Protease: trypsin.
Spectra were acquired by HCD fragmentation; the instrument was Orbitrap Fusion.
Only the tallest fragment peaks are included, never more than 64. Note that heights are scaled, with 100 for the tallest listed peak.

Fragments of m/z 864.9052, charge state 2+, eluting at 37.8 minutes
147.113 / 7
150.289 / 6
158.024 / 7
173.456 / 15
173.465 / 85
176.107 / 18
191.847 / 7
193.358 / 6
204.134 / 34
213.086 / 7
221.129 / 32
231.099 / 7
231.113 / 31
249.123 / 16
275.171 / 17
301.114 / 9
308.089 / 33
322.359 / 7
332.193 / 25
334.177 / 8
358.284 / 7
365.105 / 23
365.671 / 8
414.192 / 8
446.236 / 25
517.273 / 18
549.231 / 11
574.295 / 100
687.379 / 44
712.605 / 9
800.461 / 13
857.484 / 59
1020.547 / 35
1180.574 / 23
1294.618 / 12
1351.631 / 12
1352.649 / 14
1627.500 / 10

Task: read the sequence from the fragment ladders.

The precursor m/z of 864.9052 at charge 2+ translates to a neutral mass of 1727.796 Da.

y fragments, read from the C-terminus, starting with one water and one proton (19.018):
y1 147.113: +128.095 = K
y2 204.134: +57.021 = G
y3 275.171: +71.037 = A
y4 332.193: +57.022 = G
y5 446.236: +114.043 = N
y6 517.273: +71.037 = A
y7 574.295: +57.022 = G
y8 687.379: +113.084 = L/I
y9 800.461: +113.082 = L/I
y10 857.484: +57.023 = G
y11 1020.547: +163.063 = Y
y12 1180.574: +160.027 = C(+57.02)
y13 1294.618: +114.044 = N
y14 1351.631: +57.013 = G
The whole peptide (MH+) lies 377.17 above the last y ion, matching a stretch of undetermined residues

Stepping through the b ions from the N-terminus, beginning from a proton (1.007):
b2 249.123: +248.116 = a gap that may be F + T (this step gives no order)
b? 549.231: +300.108 = a gap that may be H + Y, or N + W (this step gives no order)

Joining the ladders at b 249.123 and y 1351.631: 129.06 = E

Together the steps give [248.116]EGNC(cam)YGLLGANGAGK, with each open stretch written as its mass. I and L are not distinguished.

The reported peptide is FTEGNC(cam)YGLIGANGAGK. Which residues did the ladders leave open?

- FT: calculated 248.116, observed 248.116
Whole peptide: calculated 1727.794 Da, measured 1727.796.

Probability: 99%
Peak assignments: y7 = 574.295 | y10 = 857.484 | y8 = 687.379 | y11 = 1020.547 | y2 = 204.134 | a2 = 221.129 | b2-H2O = 231.113 | y4 = 332.193 | y5 = 446.236 | y12 = 1180.574 | y6 = 517.273 | y3 = 275.171 | b2 = 249.123 | y9 = 800.461 | y13 = 1294.618 | y14 = 1351.631 | b5 = 549.231 | int(EGN) = 301.114 | int(YGL) = 334.177 | int(TE-H2O) = 213.086 | y1 = 147.113 | int(TE) = 231.099